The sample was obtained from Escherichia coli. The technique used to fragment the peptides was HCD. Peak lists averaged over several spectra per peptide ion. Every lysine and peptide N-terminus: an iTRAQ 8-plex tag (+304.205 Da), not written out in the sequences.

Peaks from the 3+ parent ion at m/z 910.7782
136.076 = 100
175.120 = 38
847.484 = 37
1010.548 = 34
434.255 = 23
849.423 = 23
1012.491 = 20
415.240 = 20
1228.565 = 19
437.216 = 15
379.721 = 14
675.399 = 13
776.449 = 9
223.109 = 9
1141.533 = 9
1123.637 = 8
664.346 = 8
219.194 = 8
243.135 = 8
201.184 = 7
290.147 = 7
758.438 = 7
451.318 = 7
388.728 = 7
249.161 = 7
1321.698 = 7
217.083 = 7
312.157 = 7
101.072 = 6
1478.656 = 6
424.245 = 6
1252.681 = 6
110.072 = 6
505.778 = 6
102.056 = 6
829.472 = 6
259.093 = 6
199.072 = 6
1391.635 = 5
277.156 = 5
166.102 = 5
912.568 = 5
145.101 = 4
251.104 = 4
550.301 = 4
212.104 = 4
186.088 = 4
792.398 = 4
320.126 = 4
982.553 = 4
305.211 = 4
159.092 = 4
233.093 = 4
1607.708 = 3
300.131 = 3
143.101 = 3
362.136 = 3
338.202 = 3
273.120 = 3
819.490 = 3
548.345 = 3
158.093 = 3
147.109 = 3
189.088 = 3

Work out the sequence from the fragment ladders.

Neutral precursor mass: 2729.313 Da, from m/z 910.7782 at charge 3+.

The y series is read from the C-terminus and starts from water plus a proton (19.018):
y1 175.120: +156.102 = R
y2 290.147: +115.027 = D
y3 437.216: +147.069 = F
y4 550.301: +113.085 = L/I
y5 664.346: +114.045 = N
y6 792.398: +128.052 = Q
y7 849.423: +57.025 = G
y8 1012.491: +163.068 = Y
y9 1141.533: +129.042 = E
y10 1228.565: +87.032 = S
y11 1391.635: +163.070 = Y
y12 1478.656: +87.021 = S
y13 1607.708: +129.052 = E
End of the y ladder to MH+: 1122.61 = a stretch that the mass alone does not identify

From a start of one proton (1.007), the b ions read from the N-terminal end:
b1 434.255: +433.248 = E with the terminal +304.21
b3 675.399: +241.144 = a gap that could be L/I + Q
b4 776.449: +101.050 = T
b5 847.484: +71.035 = A
b6 1010.548: +163.064 = Y
b7 1123.637: +113.089 = L/I
b8 1252.681: +129.044 = E

What the steps support is E<gap 241.144>TAYLESYSEYGQNLFDR; they leave the rest open. L is written for L/I.

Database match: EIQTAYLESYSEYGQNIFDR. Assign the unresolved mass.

241.144 Da is IQ, whose residues add up to 241.143.
The whole peptide comes to 2729.313 Da, against 2729.313 measured.

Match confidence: near certain
Peak labels: Q immonium (101.072), E immonium (102.056), Y immonium (136.076), y1-NH3 (158.093), y1 (175.120), internal GQ (186.088), internal ES-CO (189.088), internal ES-H2O (199.072), internal ES (217.083), internal SY-CO (223.109), internal SY-H2O (233.093), internal LE (243.135), internal YL-CO (249.161), internal SY (251.104), y2-NH3 (273.120), internal YL (277.156), y2 (290.147), internal GQN (300.131), whole tag (305.211), b1 (434.255), y3 (437.216), y4 (550.301), y5 (664.346), b3 (675.399), b4-H2O (758.438), b4 (776.449), y6 (792.398), a5 (819.490), b5-H2O (829.472), b5 (847.484), y7 (849.423), a6 (982.553), b6 (1010.548), y8 (1012.491), b7 (1123.637), y9 (1141.533), y10 (1228.565), b8 (1252.681), b9-H2O (1321.698), y11 (1391.635), y12 (1478.656), y13 (1607.708)